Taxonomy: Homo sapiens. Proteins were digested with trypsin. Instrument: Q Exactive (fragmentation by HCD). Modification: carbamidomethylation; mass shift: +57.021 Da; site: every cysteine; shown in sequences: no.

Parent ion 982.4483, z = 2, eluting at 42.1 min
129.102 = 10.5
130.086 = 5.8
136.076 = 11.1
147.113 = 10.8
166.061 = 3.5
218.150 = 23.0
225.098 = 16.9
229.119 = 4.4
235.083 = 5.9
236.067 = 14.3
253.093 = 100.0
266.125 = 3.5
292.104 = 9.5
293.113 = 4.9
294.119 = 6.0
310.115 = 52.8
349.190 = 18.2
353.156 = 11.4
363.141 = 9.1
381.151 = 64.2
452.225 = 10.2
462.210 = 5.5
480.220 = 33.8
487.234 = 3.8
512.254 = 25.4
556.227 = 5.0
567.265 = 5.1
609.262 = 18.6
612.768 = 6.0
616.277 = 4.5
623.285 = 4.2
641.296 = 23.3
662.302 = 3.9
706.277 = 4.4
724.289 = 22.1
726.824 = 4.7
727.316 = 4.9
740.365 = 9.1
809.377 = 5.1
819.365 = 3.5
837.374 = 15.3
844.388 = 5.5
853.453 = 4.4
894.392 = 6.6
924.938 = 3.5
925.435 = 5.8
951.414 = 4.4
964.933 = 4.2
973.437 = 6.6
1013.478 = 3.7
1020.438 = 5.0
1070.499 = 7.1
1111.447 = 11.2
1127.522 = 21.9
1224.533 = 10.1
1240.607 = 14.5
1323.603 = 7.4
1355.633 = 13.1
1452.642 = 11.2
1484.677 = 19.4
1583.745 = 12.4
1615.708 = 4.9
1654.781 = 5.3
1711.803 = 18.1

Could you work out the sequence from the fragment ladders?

For precursor m/z 982.4483 and charge 2+: neutral mass 1962.882 Da.

y ladder, read from the C-terminal end, beginning with water plus a proton (19.018):
y1 147.113: +128.095 = K
y2 218.150: +71.037 = A
y3 349.190: +131.040 = M
y4 512.254: +163.064 = Y
y5 641.296: +129.042 = E
y6 740.365: +99.069 = V
y7 853.453: +113.088 = L/I
y8 1013.478: +160.025 = C(+57.02)
y9 1070.499: +57.021 = G
y10 1127.522: +57.023 = G
y11 1240.607: +113.085 = L/I
y12 1355.633: +115.026 = D
y13 1484.677: +129.044 = E
y14 1583.745: +99.068 = V
y15 1654.781: +71.036 = A
y16 1711.803: +57.022 = G
From: last y ion; to: whole peptide (MH+); difference: 252.09 = perhaps D + H (order unknown)

The b series is read from the N-terminus and starts from a proton (1.007):
b2 253.093: +252.086 = perhaps D + H (order unknown)
b3 310.115: +57.022 = G
b4 381.151: +71.036 = A
b5 480.220: +99.069 = V
b6 609.262: +129.042 = E
b7 724.289: +115.027 = D
b8 837.374: +113.085 = L/I
b9 894.392: +57.018 = G
b10 951.414: +57.022 = G
b11 1111.447: +160.033 = C(+57.02)
b12 1224.533: +113.086 = L/I
b13 1323.603: +99.070 = V
b14 1452.642: +129.039 = E
b15 1615.708: +163.066 = Y
End of the b ladder to MH+ - H2O: 330.17 = a stretch that the mass alone does not identify

What the steps support is <252.086>GAVEDLGGCLVEYMAK; they leave the rest open. I and L are not distinguished.

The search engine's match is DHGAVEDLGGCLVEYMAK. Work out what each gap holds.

The gap of 252.086 is DH, calculated 252.086.
Calculated mass 1962.882 Da; observed 1962.882 Da.

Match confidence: 99%
Peak identities: [(129.10, "y1-H2O"), (130.09, "y1-NH3"), (136.08, "imm(Y)"), (147.11, "y1"), (218.15, "y2"), (225.10, "a2"), (229.12, "VE internal"), (235.08, "b2-H2O"), (253.09, "b2"), (266.13, "HGA internal"), (292.10, "b3-H2O"), (293.11, "EY internal"), (310.12, "b3"), (349.19, "y3"), (353.16, "a4"), (363.14, "b4-H2O"), (381.15, "b4"), (452.23, "a5"), (462.21, "b5-H2O"), (480.22, "b5"), (512.25, "y4"), (556.23, "b11++"), (609.26, "b6"), (612.77, "b12++"), (623.29, "y5-H2O"), (641.30, "y5"), (662.30, "b13++"), (706.28, "b7-H2O"), (724.29, "b7"), (726.82, "b14++"), (740.37, "y6"), (809.38, "a8"), (819.37, "b8-H2O"), (837.37, "b8"), (853.45, "y7"), (894.39, "b9"), (924.94, "y17++"), (925.44, "y17++ isotope"), (951.41, "b10"), (973.44, "precursor-H2O++"), (1013.48, "y8"), (1070.50, "y9"), (1111.45, "b11"), (1127.52, "y10"), (1224.53, "b12"), (1240.61, "y11"), (1323.60, "b13"), (1355.63, "y12"), (1452.64, "b14"), (1484.68, "y13"), (1583.75, "y14"), (1615.71, "b15"), (1654.78, "y15"), (1711.80, "y16")]